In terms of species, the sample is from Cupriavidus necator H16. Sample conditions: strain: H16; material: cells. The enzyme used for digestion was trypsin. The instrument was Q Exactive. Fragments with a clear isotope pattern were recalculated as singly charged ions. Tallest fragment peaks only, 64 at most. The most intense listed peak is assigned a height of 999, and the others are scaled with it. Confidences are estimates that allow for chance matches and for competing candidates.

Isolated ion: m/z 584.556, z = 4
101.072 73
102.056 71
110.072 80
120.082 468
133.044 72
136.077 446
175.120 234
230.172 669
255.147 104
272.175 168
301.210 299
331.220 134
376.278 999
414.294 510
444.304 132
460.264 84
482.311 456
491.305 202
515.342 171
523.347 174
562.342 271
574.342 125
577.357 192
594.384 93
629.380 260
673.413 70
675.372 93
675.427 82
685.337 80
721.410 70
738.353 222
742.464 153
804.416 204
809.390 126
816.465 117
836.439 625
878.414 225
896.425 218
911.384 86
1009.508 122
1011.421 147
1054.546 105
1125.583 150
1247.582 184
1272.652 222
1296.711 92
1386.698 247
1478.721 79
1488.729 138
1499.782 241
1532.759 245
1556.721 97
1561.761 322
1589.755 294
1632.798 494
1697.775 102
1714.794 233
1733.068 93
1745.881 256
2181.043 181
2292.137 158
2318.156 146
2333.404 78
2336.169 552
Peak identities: none
Peptide: no peptide assigned
Neutral mass: 2334.195 Da